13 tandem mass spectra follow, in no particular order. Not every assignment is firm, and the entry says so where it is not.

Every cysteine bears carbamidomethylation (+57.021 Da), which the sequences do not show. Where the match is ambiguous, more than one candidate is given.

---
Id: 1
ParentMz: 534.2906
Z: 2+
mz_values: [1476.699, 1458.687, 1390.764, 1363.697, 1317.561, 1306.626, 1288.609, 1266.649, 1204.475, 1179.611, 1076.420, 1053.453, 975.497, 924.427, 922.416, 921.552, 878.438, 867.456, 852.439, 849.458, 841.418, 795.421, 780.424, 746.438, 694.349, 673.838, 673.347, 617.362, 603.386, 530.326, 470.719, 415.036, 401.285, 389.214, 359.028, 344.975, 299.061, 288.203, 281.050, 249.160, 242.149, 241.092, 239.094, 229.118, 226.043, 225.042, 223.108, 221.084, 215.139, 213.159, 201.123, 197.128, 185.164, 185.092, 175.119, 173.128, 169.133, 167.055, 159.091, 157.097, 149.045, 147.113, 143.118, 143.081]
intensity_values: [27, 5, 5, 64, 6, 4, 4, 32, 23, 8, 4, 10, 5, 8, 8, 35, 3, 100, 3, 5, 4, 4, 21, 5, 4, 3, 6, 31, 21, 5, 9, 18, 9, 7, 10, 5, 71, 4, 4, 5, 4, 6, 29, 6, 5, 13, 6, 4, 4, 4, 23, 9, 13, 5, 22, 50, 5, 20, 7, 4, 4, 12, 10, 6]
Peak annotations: 173.128 -> a2; 175.119 -> y1; 201.123 -> b2; 288.203 -> y2; 401.285 -> y3; 530.326 -> y4; 617.362 -> y5; 780.424 -> y6; 867.456 -> y7
Matches:
1) SLSYSEILR	0.99

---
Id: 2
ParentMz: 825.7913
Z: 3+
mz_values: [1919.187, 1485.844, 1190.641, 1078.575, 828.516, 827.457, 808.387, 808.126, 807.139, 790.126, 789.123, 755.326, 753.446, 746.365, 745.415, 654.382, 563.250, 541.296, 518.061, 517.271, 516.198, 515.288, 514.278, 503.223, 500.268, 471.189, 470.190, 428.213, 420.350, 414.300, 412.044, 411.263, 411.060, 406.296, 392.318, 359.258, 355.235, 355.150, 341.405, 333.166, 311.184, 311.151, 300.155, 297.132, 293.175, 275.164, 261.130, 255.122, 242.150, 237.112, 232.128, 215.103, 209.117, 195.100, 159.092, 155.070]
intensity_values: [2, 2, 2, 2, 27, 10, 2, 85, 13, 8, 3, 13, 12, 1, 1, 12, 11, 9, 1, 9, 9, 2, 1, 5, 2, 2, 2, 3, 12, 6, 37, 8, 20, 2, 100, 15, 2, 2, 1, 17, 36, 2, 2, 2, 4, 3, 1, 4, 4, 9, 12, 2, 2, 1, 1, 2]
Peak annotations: 215.103 -> y2-17; 232.128 -> y2; 300.155 -> b3; 428.213 -> b4; 541.296 -> b5; 654.382 -> b6; 753.446 -> b7
Matches:
1) ADIQLLVYTIDDLIDKLSTIVN	0.90

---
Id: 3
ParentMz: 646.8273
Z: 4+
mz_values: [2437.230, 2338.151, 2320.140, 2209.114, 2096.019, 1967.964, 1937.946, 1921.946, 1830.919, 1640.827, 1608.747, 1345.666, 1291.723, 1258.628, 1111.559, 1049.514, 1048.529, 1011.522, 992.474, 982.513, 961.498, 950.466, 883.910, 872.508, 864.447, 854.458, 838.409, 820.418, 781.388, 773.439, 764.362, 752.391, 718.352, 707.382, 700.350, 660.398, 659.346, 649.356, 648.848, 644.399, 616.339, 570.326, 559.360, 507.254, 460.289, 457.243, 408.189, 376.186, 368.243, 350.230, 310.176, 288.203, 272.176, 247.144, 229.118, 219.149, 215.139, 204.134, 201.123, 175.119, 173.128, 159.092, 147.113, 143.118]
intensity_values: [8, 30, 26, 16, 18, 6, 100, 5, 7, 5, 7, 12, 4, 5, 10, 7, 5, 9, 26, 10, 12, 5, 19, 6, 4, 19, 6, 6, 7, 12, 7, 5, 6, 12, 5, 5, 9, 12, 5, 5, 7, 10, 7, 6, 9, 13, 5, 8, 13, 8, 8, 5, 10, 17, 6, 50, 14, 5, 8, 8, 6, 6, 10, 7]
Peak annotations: 147.113 -> y1; 173.128 -> internal-LS-28; 201.123 -> internal-LS; 219.149 -> a2; 229.118 -> internal-VE; 247.144 -> b2; 310.176 -> y2; 376.186 -> b3; 457.243 -> y3; 570.326 -> y4; 707.382 -> y5; 854.458 -> y6; 982.513 -> y7; 1048.529 -> y17^2+; 1111.559 -> y8; 1258.628 -> y9; 1345.666 -> y10; 1830.919 -> y14; 1967.964 -> y15; 2096.019 -> y17; 2209.114 -> y18; 2320.140 -> y19-18; 2338.151 -> y19; 2437.230 -> y20
Matches:
1) FVEIGAHKDELSFEQFHLFYK	0.99

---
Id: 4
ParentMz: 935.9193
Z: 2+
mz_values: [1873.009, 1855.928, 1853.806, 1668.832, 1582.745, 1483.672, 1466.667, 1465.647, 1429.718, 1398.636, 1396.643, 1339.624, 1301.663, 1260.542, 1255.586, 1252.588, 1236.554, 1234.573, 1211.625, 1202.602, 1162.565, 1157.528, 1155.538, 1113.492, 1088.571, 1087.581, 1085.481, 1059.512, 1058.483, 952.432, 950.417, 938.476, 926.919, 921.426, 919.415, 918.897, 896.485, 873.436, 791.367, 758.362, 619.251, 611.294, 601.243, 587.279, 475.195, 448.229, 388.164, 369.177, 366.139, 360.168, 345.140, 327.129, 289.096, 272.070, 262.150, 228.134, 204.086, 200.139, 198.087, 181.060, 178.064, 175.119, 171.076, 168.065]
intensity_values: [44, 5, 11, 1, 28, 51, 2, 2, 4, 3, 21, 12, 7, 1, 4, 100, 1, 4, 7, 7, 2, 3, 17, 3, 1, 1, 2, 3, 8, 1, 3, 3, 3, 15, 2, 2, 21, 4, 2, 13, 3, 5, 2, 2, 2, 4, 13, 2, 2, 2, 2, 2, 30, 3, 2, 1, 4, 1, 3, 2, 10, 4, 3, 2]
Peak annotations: 175.119 -> y1; 200.139 -> internal-QV-28; 228.134 -> internal-QV; 262.150 -> y2; 272.070 -> b2-17; 289.096 -> b2; 360.168 -> a3; 388.164 -> b3; 448.229 -> y3; 475.195 -> b4; 601.243 -> b6-18; 611.294 -> y4; 619.251 -> b6; 758.362 -> y5; 921.426 -> y6; 926.919 -> prec-18^2+; 950.417 -> b9; 1058.483 -> y7; 1155.538 -> y8; 1234.573 -> y9-18; 1252.588 -> y9; 1260.542 -> b11; 1339.624 -> y10; 1396.643 -> y11; 1483.672 -> y12; 1582.745 -> y13
Matches:
1) CQVSGSPPHYFYWSR	0.99

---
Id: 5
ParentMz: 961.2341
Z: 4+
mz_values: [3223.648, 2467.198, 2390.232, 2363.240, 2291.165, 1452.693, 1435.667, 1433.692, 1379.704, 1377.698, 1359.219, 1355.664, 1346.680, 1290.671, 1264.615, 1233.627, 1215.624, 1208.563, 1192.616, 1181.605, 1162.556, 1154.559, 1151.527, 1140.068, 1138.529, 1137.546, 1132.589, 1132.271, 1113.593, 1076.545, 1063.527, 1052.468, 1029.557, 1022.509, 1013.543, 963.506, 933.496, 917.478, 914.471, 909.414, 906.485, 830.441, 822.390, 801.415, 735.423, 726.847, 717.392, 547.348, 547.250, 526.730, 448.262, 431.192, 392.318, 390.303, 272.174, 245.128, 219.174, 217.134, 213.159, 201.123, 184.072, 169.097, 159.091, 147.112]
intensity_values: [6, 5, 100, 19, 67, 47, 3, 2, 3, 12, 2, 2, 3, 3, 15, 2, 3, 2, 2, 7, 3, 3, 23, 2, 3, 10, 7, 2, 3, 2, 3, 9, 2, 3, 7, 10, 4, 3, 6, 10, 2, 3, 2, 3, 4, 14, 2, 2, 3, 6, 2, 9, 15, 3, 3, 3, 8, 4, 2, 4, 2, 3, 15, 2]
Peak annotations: 147.112 -> y1; 159.091 -> W immonium; 201.123 -> internal-VT; 213.159 -> internal-VL; 217.134 -> internal-PF-28; 245.128 -> internal-PF; 431.192 -> internal-PFAD; 448.262 -> y4; 526.730 -> b9^2+; 726.847 -> y13^2+; 822.390 -> y7; 909.414 -> y8; 1022.509 -> y9; 1052.468 -> b9; 1137.546 -> y10; 1140.068 -> y20^2+; 1151.527 -> b10; 1208.563 -> y11; 1264.615 -> b11; 1377.698 -> b12; 1435.667 -> y13-17; 1452.693 -> y13; 2291.165 -> b19; 2390.232 -> b20
Matches:
1) RSADMWSFAVLLWELVTREVPFADLSNMEIGMK	0.90

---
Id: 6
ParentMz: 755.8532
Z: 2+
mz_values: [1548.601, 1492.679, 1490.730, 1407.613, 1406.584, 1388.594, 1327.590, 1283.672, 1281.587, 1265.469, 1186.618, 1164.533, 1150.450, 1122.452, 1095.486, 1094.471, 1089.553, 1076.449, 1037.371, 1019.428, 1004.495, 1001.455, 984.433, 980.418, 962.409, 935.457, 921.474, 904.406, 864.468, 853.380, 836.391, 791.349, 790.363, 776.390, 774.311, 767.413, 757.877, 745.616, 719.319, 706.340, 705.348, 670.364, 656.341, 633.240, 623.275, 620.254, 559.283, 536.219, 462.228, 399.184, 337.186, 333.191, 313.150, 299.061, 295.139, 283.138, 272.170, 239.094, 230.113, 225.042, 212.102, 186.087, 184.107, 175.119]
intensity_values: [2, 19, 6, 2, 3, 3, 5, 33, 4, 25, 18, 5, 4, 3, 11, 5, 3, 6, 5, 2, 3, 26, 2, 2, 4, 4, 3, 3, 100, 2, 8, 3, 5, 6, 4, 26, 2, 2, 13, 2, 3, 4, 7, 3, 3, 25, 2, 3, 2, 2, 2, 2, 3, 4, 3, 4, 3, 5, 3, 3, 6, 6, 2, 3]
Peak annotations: 212.102 -> b2-18; 230.113 -> b2; 399.184 -> b4-17; 623.275 -> y5; 836.391 -> y7; 935.457 -> y8; 1095.486 -> y9; 1281.587 -> y11
Matches:
1) QTSVCVNVQSCTK	0.90

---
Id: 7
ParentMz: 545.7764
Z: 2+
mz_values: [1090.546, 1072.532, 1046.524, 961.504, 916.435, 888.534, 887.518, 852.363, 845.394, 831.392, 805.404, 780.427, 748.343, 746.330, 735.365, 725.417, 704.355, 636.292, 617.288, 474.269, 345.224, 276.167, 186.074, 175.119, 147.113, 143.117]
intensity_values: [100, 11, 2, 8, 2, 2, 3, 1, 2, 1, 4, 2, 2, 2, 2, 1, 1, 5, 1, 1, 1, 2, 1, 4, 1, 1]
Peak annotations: 175.119 -> y1; 345.224 -> y3; 474.269 -> y4; 617.288 -> b5; 704.355 -> y6; 746.330 -> b6; 805.404 -> y7; 845.394 -> b7; 916.435 -> b8; 961.504 -> y8; 1090.546 -> prec
Matches:
1) ERTTEEVAR	0.99

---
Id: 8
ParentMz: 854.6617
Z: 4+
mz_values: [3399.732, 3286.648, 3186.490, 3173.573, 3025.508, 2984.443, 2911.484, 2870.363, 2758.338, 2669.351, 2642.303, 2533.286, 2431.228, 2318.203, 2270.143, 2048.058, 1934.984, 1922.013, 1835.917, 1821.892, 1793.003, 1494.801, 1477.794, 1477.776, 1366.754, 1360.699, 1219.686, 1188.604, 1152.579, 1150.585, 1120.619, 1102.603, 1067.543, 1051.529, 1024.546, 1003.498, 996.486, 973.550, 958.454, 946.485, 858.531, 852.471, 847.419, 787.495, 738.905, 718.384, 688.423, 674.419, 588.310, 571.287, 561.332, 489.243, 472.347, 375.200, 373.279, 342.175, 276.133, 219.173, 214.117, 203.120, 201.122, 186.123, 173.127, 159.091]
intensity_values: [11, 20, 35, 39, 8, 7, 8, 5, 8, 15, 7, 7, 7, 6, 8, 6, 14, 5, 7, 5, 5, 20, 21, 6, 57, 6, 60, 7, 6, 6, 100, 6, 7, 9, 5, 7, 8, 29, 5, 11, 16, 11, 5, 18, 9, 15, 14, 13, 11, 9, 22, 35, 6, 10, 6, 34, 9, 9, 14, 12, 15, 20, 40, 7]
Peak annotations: 159.091 -> W immonium; 201.122 -> y2-17; 571.287 -> b10-18^2+; 718.384 -> y7; 852.471 -> b7; 946.485 -> y9; 1150.585 -> y11; 1821.892 -> b15
Matches:
1) NHLIFNLYSGTWPDYTEDVGFDIGQAMLAK	0.60

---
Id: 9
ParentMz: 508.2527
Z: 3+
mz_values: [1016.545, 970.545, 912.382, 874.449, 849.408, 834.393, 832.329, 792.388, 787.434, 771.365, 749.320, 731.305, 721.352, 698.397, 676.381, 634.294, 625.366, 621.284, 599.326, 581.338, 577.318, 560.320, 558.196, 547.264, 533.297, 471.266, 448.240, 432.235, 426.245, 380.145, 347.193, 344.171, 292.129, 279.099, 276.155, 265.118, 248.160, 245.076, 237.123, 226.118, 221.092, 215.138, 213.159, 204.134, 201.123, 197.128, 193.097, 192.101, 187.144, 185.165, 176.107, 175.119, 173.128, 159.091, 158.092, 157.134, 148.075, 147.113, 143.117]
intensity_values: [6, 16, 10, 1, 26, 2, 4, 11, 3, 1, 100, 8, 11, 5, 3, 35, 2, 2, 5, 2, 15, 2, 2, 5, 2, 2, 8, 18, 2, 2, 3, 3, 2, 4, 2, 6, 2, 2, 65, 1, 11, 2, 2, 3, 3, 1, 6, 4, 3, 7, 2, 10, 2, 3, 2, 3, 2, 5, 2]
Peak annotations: 158.092 -> y1-17; 175.119 -> y1; 471.266 -> y4; 558.196 -> b5; 599.326 -> y5; 698.397 -> y6
Matches:
1) CPADNPGLVQAQPR	0.90

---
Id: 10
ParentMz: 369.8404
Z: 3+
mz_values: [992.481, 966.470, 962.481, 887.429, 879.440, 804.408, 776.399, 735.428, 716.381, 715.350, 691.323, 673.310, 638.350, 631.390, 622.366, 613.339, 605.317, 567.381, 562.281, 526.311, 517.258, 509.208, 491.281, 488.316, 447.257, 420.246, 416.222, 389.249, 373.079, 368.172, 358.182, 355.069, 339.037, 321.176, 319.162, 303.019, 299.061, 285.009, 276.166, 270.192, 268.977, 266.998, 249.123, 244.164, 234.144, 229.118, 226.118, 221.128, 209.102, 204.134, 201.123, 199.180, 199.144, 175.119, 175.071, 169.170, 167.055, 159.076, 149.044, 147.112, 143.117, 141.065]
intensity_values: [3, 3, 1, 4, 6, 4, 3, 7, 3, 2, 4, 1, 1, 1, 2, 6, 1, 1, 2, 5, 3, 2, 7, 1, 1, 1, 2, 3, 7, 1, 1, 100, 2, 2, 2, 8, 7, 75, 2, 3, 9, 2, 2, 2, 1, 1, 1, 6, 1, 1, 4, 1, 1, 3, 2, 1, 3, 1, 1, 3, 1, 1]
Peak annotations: 175.071 -> a2; 175.119 -> y1; 276.166 -> y2; 389.249 -> y3; 526.311 -> y4; 613.339 -> y5; 776.399 -> y6; 887.429 -> y7-18; 992.481 -> y8
Matches:
1) DSEYSHLTR	0.90

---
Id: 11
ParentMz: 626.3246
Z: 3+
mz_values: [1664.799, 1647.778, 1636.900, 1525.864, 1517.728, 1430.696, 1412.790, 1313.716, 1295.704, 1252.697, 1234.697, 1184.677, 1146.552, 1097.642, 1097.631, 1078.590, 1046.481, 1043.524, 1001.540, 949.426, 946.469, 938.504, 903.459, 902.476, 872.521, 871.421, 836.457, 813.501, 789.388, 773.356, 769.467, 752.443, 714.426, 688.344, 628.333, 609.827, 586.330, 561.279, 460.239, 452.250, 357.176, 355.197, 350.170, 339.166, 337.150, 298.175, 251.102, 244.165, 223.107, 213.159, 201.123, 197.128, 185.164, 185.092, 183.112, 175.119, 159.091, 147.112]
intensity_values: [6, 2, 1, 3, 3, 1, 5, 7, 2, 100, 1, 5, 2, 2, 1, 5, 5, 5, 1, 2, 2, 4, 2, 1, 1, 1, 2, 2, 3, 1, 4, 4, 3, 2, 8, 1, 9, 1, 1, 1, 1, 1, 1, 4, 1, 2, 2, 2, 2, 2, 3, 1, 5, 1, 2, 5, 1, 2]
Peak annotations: 147.112 -> y1; 185.164 -> a2; 213.159 -> b2; 460.239 -> y4-17; 871.421 -> y7; 1146.552 -> y9; 1430.696 -> y12; 1517.728 -> y13; 1647.778 -> y14-17; 1664.799 -> y14
Matches:
1) IVFSGNLFQHQEDSKK	0.90

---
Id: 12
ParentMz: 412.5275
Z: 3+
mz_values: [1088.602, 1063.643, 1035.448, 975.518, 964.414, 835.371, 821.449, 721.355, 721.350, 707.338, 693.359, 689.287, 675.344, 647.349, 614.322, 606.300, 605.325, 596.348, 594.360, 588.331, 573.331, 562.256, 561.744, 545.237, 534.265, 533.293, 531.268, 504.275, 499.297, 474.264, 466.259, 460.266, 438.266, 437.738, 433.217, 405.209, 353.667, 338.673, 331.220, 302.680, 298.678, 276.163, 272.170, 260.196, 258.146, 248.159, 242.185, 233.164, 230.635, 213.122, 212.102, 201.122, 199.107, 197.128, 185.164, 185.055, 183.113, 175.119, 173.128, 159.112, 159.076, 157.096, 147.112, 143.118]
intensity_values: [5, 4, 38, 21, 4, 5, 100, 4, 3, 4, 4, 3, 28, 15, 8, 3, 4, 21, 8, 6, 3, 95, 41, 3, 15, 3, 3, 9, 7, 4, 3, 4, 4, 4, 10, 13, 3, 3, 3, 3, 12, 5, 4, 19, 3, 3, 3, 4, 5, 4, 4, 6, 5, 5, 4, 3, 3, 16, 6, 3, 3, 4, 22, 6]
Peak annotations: 173.128 -> a2; 175.119 -> y1; 183.113 -> b2-18; 201.122 -> b2; 230.635 -> y3^2+; 331.220 -> y2; 353.667 -> y5^2+; 460.266 -> y3; 561.744 -> y9^2+; 835.371 -> y6; 964.414 -> y7; 1035.448 -> y8
Matches:
1) LSAEEMDERR	0.99

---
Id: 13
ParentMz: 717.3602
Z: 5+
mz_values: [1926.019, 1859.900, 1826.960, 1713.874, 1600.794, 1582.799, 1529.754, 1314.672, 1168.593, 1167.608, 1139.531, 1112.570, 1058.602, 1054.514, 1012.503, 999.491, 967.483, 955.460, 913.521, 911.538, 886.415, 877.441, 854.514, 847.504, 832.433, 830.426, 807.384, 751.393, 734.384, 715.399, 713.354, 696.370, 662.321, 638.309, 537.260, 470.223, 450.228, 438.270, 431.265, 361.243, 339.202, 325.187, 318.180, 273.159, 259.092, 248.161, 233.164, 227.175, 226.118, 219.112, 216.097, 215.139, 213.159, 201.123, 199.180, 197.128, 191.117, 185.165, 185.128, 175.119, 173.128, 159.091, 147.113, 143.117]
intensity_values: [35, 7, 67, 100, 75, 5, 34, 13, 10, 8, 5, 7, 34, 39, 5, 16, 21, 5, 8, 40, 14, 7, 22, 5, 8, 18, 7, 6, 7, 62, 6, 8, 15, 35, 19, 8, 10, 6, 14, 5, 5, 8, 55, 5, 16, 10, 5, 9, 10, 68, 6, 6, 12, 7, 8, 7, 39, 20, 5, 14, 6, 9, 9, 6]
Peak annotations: 175.119 -> y1; 197.128 -> b2; 325.187 -> b3; 438.270 -> b4; 450.228 -> y4; 537.260 -> y5; 638.309 -> y6; 696.370 -> b13^2+; 713.354 -> y13^2+; 751.393 -> y7
Matches:
1) VPQIPFGSSVHIEPYTELYHYSTSVITSSSTR	0.90

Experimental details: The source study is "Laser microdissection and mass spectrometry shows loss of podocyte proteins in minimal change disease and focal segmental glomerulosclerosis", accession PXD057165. Sample: Homo sapiens. Sample details: material: kidney glomeruli (laser-microdissected, FFPE biopsy); clinical group: membranous nephropathy. Digestion was done with trypsin. The measurements were made on Q Exactive.